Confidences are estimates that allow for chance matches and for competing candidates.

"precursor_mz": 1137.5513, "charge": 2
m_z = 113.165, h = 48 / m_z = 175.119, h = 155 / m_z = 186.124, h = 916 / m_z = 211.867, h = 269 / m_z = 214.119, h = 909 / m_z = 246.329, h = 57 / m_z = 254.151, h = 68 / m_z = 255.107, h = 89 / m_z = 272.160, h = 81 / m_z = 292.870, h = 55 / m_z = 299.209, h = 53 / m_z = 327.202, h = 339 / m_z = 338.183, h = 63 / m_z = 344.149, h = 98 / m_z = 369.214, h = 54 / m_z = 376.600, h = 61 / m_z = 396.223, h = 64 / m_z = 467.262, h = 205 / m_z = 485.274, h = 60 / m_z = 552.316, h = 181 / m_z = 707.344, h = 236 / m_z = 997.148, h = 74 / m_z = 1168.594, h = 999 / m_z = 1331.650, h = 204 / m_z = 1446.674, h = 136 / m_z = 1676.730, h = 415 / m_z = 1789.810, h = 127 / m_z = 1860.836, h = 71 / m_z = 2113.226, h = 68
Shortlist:
1. NVLSALN(+0.98)DDYPGLSFDTIYR 95%
Precursor mass error: +1.3 ppm; Bond coverage: 11 of 19; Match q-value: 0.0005; Source protein: Zinc-specific metallo-regulatory protein (zur, P54479); Organism: Bacillus subtilis; Residues the ladder does not order: N1-V2, N7-D8, P11-D16, T17-I18
Marked peaks: {"y1": 175.119, "a2": 186.124, "b2": 214.119, "internal-LSA-H2O": 254.151, "internal-LSA": 272.160, "a3": 299.209, "b3": 327.202, "y2": 338.183, "b4-H2O": 396.223, "b5-H2O": 467.262, "b5": 485.274, "y4": 552.316, "y10": 1168.594, "y11": 1331.650, "y12": 1446.674, "y14": 1676.730, "y15": 1789.810, "y16": 1860.836}

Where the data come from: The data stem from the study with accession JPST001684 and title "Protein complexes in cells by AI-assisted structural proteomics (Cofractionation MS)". Biological source: Bacillus subtilis subsp. subtilis str. 168. Experimental condition: strain: 168. Cleaved with trypsin. Acquisition was done on Q Exactive.